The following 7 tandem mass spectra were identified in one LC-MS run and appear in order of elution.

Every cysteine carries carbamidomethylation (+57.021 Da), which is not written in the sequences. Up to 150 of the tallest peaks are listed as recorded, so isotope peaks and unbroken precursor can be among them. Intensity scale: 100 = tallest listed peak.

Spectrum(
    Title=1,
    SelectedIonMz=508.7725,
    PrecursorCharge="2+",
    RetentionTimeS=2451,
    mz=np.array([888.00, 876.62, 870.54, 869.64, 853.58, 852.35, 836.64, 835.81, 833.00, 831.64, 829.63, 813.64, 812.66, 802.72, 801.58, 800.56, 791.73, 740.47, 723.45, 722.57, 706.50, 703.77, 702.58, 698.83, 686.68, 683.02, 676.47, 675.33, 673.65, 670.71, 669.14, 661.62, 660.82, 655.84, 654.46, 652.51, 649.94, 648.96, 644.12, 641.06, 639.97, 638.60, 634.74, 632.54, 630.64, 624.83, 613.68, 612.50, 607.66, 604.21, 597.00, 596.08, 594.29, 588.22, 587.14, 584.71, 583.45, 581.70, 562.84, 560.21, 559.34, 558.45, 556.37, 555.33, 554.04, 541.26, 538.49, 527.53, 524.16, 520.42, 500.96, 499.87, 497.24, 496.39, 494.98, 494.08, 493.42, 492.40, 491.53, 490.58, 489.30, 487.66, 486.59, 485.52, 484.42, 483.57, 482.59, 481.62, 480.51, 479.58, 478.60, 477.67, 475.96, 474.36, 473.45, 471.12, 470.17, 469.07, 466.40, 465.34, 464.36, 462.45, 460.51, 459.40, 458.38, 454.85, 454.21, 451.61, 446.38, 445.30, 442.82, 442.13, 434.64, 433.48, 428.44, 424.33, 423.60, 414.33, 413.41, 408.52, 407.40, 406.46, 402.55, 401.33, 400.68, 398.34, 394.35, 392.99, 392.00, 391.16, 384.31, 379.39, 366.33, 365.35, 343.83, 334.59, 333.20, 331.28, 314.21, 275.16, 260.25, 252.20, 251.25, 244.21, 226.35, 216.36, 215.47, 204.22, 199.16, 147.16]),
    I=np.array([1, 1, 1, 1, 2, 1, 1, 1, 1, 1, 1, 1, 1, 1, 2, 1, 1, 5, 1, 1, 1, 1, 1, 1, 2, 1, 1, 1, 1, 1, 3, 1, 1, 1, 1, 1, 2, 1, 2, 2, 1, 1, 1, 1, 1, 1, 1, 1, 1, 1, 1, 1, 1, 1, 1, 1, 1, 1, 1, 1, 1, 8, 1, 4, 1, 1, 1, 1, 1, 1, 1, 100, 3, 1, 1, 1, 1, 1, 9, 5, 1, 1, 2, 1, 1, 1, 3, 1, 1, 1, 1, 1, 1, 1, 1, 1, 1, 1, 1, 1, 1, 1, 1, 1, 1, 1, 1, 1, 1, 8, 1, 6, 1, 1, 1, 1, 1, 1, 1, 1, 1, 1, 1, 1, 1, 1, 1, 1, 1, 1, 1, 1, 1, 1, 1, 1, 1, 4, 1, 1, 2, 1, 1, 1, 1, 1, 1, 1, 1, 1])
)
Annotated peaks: 445.30 (y4) | 558.45 (y5) | 442.13 (b4-17) | 555.33 (b5-17) | 740.47 (b7-17) | 853.58 (b8-17) | 499.87 (prec-18^2) | 446.38 (y4 13C) | 556.37 (b5-17 13C) | 559.34 (y5 13C)
Best hit: QSDQLNALK 0.99
Calculated mass: 1015.5298 Da
Explained intensity: 53%
Bond coverage: 2 of 8
From protein: Uncharacterized protein (NWMN_2048, A0A0H3KI18)
Position in protein: 33-41

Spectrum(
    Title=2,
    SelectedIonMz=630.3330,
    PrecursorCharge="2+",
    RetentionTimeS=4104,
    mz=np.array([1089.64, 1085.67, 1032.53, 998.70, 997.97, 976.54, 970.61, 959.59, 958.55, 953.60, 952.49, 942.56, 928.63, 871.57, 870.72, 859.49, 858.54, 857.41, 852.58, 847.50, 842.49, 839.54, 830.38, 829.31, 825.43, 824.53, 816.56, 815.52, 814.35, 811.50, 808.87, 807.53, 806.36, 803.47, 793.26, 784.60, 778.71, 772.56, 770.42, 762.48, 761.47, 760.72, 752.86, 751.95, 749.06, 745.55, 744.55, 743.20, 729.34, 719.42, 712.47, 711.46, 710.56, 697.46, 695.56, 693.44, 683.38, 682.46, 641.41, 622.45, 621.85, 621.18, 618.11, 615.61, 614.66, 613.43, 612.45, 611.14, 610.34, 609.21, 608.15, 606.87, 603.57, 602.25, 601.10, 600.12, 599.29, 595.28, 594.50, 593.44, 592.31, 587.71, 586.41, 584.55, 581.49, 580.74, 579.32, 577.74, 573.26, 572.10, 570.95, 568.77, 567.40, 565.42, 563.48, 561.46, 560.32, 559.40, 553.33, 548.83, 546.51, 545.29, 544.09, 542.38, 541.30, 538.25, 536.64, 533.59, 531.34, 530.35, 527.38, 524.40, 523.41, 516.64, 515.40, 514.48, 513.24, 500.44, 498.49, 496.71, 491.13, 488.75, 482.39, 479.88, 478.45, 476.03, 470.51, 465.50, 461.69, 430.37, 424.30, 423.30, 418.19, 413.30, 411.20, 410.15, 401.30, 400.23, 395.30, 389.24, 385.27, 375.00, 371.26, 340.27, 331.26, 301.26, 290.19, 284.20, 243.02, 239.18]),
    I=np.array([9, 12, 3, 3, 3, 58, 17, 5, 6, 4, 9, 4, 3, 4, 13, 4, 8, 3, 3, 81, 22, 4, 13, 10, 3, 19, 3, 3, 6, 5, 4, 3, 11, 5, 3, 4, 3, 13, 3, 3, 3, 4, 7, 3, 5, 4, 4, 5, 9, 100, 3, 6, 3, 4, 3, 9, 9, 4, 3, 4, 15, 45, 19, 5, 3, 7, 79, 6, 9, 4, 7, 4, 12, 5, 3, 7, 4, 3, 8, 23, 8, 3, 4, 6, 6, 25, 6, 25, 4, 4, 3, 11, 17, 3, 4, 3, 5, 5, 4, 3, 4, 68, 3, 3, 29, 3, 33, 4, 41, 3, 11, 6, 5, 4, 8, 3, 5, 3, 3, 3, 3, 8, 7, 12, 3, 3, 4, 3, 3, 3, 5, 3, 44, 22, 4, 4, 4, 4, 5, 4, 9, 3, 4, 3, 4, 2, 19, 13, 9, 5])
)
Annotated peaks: 290.19 (y2) | 418.19 (y3) | 531.34 (y4) | 719.42 (y6) | 847.50 (y7) | 976.54 (y8) | 488.75 (y8^2) | 1089.64 (y9) | 545.29 (y9^2) | 284.20 (b3) | 413.30 (b4) | 541.30 (b5) | 729.34 (b7) | 842.49 (b8) | 970.61 (b9) | 1085.67 (b10) | 400.23 (y3-18) | 958.55 (y8-18) | 395.30 (b4-18) | 610.34 (b6-18) | 711.46 (b7-18) | 824.53 (b8-18) | 952.49 (b9-18) | 385.27 (a4) | 621.18 (prec-18^2) | 542.38 (b5 13C)
Best hit: GLLEQSTLQDR 0.99
Calculated mass: 1258.6517 Da
Explained intensity: 46%
Bond coverage: 8 of 10
From protein: Uncharacterized protein (NWMN_1606, A0A0H3KH13)
Position in protein: 47-57

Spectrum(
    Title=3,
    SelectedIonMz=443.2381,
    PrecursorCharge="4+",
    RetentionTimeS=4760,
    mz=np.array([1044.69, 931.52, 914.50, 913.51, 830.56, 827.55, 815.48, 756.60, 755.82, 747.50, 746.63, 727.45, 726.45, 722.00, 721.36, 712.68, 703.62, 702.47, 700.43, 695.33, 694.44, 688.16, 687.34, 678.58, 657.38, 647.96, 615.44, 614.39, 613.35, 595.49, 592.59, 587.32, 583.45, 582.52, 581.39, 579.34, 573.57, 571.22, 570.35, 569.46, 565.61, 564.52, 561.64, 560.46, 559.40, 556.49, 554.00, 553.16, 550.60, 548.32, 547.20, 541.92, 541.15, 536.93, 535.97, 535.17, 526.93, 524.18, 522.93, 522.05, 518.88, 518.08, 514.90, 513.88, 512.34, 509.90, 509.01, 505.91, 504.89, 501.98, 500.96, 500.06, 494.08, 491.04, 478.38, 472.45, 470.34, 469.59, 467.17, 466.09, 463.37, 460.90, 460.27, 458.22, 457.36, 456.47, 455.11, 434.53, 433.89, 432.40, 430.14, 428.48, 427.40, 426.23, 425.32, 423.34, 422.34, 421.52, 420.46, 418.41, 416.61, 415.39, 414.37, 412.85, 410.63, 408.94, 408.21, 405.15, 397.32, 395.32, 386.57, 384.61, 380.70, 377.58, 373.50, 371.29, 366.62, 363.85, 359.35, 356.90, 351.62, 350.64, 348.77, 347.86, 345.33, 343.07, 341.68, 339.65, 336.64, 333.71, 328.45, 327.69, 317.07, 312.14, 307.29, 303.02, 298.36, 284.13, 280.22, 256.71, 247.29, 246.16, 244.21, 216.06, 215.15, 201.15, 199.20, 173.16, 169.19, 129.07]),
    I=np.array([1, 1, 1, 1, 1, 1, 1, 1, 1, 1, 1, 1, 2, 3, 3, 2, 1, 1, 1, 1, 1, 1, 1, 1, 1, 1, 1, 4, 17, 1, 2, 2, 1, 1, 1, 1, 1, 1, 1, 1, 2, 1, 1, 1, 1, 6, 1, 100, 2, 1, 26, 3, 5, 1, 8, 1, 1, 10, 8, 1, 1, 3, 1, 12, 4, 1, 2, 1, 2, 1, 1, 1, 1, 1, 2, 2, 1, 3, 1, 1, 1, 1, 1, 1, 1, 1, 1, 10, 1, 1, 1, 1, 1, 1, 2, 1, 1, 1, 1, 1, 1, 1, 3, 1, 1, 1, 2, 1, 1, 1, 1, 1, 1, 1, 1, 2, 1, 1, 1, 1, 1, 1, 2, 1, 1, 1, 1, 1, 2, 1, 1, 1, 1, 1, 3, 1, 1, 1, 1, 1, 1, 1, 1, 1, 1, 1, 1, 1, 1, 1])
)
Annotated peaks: 512.34 (y4) | 613.35 (y5) | 307.29 (y5^2) | 414.37 (y7^2) | 535.97 (y9^2) | 721.36 (y12^2) | 524.18 (y13^3) | 553.16 (y14^3) | 587.32 (b5) | 408.21 (b7^2) | 522.93 (b9^2) | 547.20 (y14-18^3) | 513.88 (b9-18^2) | 614.39 (y5 13C)
Best hit: ISKEELDQTLTDLHK 0.99
Calculated mass: 1768.9207 Da
Explained intensity: 61%
Bond coverage: 10 of 14
From protein: 5-methyltetrahydropteroyltriglutamate--homocysteine methyltransferase (metE, A6QE38)
Position in protein: 32-46

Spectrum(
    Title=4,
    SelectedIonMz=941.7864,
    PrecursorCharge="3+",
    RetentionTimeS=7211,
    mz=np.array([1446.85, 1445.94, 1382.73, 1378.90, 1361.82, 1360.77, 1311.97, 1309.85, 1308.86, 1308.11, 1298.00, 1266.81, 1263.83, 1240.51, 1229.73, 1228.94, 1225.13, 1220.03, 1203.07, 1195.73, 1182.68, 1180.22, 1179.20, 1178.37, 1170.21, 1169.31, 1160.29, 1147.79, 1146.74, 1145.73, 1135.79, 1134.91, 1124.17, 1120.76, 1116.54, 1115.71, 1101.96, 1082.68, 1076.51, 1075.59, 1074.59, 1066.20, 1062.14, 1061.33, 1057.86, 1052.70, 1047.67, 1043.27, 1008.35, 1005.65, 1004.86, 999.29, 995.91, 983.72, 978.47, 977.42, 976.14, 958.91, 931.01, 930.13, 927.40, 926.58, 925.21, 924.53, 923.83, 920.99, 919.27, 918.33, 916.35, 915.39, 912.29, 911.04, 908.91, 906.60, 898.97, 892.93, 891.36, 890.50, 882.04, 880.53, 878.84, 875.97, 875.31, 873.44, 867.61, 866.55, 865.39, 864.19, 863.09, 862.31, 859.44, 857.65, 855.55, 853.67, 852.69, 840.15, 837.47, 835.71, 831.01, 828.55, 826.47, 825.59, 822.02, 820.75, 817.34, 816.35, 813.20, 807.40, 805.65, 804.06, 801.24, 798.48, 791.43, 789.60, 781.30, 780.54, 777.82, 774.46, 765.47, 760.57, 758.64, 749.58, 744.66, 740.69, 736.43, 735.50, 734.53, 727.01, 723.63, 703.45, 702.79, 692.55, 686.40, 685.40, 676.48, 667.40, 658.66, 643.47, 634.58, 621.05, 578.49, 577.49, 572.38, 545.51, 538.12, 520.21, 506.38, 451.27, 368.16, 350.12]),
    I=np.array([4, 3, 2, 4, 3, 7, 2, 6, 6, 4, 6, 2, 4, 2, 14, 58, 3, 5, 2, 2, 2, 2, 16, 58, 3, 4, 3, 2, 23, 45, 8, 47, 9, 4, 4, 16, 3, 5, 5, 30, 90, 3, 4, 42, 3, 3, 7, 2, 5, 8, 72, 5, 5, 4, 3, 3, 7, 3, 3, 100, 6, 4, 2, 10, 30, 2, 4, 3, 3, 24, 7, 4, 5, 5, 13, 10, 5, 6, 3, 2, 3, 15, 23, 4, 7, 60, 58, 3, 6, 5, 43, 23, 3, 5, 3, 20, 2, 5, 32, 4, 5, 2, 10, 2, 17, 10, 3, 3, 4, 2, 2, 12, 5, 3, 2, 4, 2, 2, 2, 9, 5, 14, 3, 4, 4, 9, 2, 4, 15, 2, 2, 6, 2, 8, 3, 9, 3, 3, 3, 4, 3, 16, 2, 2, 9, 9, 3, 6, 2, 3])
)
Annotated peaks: 506.38 (y4) | 577.49 (y5) | 692.55 (y6) | 791.43 (y7) | 890.50 (y8) | 1074.59 (y10) | 538.12 (y10^2) | 1145.73 (y11) | 1308.86 (y12) | 1445.94 (y13) | 723.63 (y13^2) | 1004.86 (y19^2) | 1061.33 (y20^2) | 1134.91 (y21^2) | 1178.37 (y22^2) | 1228.94 (y23^2) | 865.39 (y24^3) | 898.97 (y25^3) | 368.16 (b3) | 703.45 (b6) | 816.35 (b7) | 1263.83 (b12) | 840.15 (b15^2) | 875.31 (b16^2) | 923.83 (b17^2) | 1124.17 (b21^2) | 817.34 (b23^3) | 685.40 (b6-18) | 798.48 (b7-18) | 749.58 (b14-18^2) | 831.01 (b15-18^2) | 866.55 (b16-18^2) | 578.49 (y5 13C) | 686.40 (b6-18 13C) | 1075.59 (y10 13C) | 1146.74 (y11 13C) | 1309.85 (y12 13C)
Best hit: ETHTSFLGAGVYDHYAPSVVDAMISR 0.99
Calculated mass: 2822.3334 Da
Explained intensity: 56%
Bond coverage: 19 of 25
From protein: Probable glycine dehydrogenase (decarboxylating) subunit 1 (gcvPA, P64217)
Position in protein: 68-93

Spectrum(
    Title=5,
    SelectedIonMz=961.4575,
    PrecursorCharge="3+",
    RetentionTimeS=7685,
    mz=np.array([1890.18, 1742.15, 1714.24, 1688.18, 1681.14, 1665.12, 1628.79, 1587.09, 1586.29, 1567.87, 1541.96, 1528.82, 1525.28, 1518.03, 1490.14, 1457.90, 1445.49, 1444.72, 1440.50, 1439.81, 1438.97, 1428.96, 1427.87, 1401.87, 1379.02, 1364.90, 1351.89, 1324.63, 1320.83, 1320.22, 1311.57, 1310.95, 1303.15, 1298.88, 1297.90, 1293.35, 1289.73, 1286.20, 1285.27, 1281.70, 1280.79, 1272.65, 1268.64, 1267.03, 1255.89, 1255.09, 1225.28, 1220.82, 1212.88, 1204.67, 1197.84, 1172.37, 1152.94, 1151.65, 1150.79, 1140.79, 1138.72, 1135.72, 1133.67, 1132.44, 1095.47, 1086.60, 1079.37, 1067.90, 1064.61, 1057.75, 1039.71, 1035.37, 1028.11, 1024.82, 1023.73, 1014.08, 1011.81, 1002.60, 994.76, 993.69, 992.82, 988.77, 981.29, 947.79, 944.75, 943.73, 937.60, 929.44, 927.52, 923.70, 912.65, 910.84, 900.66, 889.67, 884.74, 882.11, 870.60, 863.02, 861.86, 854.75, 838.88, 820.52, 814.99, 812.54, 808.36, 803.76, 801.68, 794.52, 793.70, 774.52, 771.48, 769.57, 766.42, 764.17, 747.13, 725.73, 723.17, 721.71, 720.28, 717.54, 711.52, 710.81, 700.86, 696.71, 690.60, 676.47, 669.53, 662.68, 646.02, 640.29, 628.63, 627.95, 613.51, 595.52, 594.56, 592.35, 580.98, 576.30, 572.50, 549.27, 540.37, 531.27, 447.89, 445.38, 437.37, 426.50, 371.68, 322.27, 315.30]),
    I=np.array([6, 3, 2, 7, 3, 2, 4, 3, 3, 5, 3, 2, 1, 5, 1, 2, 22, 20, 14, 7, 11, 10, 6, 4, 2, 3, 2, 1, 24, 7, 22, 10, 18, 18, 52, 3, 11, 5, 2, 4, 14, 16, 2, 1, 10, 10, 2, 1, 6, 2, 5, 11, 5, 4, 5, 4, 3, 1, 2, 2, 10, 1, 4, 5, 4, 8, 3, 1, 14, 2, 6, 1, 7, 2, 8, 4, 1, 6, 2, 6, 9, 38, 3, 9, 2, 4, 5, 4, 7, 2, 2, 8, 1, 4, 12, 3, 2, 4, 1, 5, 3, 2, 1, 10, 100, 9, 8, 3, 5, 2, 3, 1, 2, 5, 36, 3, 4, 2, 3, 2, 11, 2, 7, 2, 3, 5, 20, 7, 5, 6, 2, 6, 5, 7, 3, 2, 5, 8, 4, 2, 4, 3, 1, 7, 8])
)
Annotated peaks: 315.30 (y3) | 994.76 (y9) | 1255.09 (y11) | 1438.97 (y13) | 720.28 (y13^2) | 793.70 (y14^2) | 721.71 (b7) | 1150.79 (b11) | 1297.90 (b12) | 1444.72 (b13) | 1541.96 (b14) | 1628.79 (b15) | 988.77 (b18^2) | 1152.94 (b21^2) | 690.60 (y6-17) | 889.67 (y8-18) | 1140.79 (y10-17) | 1172.37 (y21-18^2) | 1280.79 (b12-17) | 1311.57 (b24-18^2) | 1151.65 (b11 13C) | 1255.89 (y11 13C) | 1281.70 (b12-17 13C) | 1298.88 (b12 13C) | 1439.81 (y13 13C)
Best hit: [Gln->pyro-Glu]-QPTPDKAEDNAFFPSPYSLSQYTAPK 0.99
Calculated mass: 2881.3447 Da
Explained intensity: 38%
Bond coverage: 10 of 25
From protein: Protein/nucleic acid deglycase HchA (hchA, A6QEK3)
Position in protein: 11-36

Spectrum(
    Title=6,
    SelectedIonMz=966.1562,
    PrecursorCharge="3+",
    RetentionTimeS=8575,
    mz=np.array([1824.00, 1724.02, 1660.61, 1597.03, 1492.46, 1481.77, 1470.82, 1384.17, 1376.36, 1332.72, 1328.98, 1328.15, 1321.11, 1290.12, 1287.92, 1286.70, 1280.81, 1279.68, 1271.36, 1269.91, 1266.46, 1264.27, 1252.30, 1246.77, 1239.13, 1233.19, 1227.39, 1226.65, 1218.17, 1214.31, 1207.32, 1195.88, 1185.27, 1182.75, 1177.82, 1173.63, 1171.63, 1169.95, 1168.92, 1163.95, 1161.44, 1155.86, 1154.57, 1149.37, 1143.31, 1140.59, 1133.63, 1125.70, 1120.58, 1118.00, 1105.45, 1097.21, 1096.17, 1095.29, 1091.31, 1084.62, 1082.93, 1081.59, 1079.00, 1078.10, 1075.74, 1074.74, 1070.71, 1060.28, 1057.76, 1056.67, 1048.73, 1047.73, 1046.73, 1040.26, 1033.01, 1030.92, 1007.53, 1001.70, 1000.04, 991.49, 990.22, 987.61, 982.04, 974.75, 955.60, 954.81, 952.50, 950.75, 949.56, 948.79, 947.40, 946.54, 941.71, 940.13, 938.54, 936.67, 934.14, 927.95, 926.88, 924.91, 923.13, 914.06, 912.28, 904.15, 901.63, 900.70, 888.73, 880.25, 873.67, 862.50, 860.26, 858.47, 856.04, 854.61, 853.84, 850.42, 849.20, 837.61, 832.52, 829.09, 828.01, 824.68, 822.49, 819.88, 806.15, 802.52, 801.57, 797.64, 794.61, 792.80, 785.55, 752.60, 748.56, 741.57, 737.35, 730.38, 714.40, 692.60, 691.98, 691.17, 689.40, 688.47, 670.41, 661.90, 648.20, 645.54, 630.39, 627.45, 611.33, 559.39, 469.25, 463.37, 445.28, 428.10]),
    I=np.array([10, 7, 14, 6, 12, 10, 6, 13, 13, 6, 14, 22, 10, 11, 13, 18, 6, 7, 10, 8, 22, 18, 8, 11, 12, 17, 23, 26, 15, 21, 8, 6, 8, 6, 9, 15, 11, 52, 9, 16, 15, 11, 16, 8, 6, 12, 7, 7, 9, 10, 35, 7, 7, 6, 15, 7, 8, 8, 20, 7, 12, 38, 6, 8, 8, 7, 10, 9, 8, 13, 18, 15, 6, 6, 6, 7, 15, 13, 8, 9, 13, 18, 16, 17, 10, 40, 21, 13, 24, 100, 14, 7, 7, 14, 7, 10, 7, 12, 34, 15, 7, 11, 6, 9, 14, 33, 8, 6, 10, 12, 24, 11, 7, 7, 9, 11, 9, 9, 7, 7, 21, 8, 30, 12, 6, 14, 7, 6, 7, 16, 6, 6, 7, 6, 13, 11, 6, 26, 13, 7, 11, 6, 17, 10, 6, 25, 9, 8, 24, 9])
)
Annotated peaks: 445.28 (y4) | 559.39 (y5) | 688.47 (y6) | 801.57 (y7) | 987.61 (y8) | 1074.74 (y9) | 1173.63 (y10) | 1286.70 (y11) | 463.37 (b4) | 991.49 (b9) | 691.98 (b12^2) | 1481.77 (b13) | 741.57 (b13^2) | 806.15 (b14^2) | 1724.02 (b15) | 862.50 (b15^2) | 912.28 (b16^2) | 1048.73 (b18^2) | 1105.45 (b19^2) | 1169.95 (b20^2) | 1226.65 (b21^2) | 670.41 (y6-18) | 1056.67 (y9-18) | 630.39 (b6-18) | 689.40 (y6 13C) | 802.52 (y7 13C) | 1075.74 (y9 13C)
Best hit: HIVINADDINNYVELVSWLENPNSK 0.99
Calculated mass: 2895.4403 Da
Explained intensity: 27%
Bond coverage: 12 of 24
From protein: DNA polymerase I (polA, A0A0H3K8Y7)
Position in protein: 344-368

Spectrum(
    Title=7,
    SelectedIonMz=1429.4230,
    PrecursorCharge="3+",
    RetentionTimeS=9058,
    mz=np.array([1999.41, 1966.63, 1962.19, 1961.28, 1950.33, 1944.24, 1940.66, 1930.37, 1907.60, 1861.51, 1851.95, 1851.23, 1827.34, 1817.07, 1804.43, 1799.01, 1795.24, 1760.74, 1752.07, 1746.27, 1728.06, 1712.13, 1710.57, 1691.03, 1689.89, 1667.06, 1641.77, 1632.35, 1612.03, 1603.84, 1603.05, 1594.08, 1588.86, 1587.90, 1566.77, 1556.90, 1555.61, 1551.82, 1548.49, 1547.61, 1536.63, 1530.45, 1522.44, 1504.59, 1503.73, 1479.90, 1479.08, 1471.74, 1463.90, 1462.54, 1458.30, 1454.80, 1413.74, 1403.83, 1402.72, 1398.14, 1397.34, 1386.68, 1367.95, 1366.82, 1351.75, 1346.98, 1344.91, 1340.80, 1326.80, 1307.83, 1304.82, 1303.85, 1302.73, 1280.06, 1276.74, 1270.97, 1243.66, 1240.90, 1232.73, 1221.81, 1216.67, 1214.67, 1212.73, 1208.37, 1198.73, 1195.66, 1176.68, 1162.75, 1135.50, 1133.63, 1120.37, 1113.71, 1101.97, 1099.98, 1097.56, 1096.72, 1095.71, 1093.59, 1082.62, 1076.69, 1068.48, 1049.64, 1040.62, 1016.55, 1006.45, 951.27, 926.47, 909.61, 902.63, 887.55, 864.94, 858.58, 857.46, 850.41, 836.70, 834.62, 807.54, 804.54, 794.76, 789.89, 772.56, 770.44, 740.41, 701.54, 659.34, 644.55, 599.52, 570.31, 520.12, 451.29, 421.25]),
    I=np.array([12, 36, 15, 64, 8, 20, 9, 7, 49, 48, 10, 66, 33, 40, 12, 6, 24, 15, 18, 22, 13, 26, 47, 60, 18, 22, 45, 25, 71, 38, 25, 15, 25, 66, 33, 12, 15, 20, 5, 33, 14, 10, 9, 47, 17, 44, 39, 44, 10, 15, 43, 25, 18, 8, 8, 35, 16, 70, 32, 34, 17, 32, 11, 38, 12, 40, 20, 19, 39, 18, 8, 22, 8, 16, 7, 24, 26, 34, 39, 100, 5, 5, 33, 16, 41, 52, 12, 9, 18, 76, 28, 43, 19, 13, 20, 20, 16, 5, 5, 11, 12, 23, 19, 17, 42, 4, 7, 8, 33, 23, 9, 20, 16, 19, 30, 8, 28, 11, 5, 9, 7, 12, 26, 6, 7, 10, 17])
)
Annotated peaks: 794.76 (y7) | 909.61 (y8) | 1095.71 (y10) | 1366.82 (y13) | 1479.90 (y14) | 1961.28 (y19) | 1503.73 (y28^2) | 1710.57 (y32^2) | 1386.68 (y38^3) | 1566.77 (b14) | 1099.98 (b19^2) | 1504.59 (b27^2) | 850.41 (b7-17) | 1049.64 (b9-17) | 1367.95 (y13 13C) | 1962.19 (y19 13C)
Best hit: EFQALYDAQQSGLDIQDQFKPIGTLLSALSVDINPIPIK 0.90
Calculated mass: 4285.2522 Da
Explained intensity: 19%
Bond coverage: 12 of 38
From protein: 4-hydroxy-tetrahydrodipicolinate synthase (dapA, A6QGU6)
Position in protein: 216-254

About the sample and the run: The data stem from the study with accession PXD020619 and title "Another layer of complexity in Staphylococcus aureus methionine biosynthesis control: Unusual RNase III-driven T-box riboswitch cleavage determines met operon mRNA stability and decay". Organism: Staphylococcus aureus subsp. aureus str. Newman. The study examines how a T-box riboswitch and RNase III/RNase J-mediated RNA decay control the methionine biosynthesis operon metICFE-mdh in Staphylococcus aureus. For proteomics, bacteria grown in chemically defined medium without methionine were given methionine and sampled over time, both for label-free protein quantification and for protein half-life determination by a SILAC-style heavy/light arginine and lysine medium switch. Peptides were produced with trypsin as the protease. Dissociation method: CID. Expect fragment mass errors of up to 0.5 m/z.